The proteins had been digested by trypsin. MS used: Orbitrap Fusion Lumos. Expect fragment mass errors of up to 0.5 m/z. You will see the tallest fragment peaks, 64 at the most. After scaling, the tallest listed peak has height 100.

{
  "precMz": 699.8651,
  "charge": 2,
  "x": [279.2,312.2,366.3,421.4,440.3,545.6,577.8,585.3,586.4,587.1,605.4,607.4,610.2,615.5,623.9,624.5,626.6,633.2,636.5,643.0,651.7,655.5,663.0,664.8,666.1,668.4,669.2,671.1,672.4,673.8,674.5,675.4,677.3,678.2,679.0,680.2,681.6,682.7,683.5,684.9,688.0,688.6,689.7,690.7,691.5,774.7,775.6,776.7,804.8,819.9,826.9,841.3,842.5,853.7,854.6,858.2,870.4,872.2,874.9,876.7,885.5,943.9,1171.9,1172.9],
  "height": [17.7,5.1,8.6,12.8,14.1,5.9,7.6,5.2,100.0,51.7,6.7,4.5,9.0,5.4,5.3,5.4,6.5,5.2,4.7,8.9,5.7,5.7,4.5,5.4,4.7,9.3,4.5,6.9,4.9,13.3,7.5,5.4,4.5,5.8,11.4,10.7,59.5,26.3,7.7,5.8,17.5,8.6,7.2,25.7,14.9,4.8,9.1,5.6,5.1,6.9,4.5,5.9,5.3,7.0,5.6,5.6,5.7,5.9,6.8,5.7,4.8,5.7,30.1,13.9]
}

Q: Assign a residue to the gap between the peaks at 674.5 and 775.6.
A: The residue mass of threonine (T) is 101.0, which matches the gap of 101.1.

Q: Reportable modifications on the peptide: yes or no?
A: None.

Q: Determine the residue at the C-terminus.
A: Arginine, i.e. R.

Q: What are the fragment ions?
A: 545.6: y4+ | 674.5: y5+ +E | 775.6: y6+ +T | 1171.9: y10+ | 586.4: y10++ | 643.0: y11++ +L | 624.5: b6+ | 776.7: y6+ 13C | 1172.9: y10+ 13C

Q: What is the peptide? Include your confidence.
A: NLPEAVTEEQLR
Reliability: 98%

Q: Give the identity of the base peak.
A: mz=586.4; ion=y10++; description=the last 10 residues (PEAVTEEQLR), charge 2+

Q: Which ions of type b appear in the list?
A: b6.

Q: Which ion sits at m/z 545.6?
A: mz=545.6; ion=y4+; description=the last 4 residues (EQLR), charge 1+

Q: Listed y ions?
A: y4, y5, y6, y10 and y11.